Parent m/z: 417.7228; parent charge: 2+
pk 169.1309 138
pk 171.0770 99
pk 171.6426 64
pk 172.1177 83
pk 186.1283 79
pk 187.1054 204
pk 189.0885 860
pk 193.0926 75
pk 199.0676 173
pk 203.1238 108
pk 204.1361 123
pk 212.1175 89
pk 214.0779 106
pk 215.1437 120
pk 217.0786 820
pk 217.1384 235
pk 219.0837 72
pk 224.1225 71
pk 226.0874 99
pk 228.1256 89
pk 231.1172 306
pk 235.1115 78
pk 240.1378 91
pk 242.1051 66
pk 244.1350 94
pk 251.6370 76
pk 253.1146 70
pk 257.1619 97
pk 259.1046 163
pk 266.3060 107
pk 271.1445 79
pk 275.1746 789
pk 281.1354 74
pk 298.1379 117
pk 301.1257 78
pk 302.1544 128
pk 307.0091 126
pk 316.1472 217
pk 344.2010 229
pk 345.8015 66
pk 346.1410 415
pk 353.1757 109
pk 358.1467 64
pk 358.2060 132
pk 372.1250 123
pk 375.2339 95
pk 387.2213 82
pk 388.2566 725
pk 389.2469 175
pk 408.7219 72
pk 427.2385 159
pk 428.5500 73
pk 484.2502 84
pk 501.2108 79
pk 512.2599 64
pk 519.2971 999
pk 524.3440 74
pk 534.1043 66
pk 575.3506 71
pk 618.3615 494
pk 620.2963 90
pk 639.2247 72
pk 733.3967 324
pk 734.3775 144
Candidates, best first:
* TDVMIAGK (confidence 99%)
Formula: C35H63N9O12S | Monoisotopic mass: 833.4317 Da | Precursor mass error: -0.8 ppm | Bond coverage: 6 of 7 | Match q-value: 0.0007 | Termini: one end was not made by the enzyme | Residues whose order the peaks leave open: G7-K8
Matched peaks:
519.2971 → y5
189.0885 → a2
217.0786 → b2
275.1746 → y3
388.2566 → y4
618.3615 → y6
733.3967 → y7
231.1172 → int(VM)
344.2010 → int(VMI)
316.1472 → b3
187.1054 → y2-NH3
199.0676 → b2-H2O
204.1361 → y2
298.1379 → b3-H2O
203.1238 → int(VM-CO)
257.1619 → y3-H2O
251.6370 → y5-NH3++
408.7219 → precursor-H2O++

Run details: Sample species: Rattus norvegicus. Conditions of this sample: strain: Sprague-Dawley; material: liver tissue. Enzyme used for proteolysis: trypsin. Tandem mass spectra were obtained on impact II.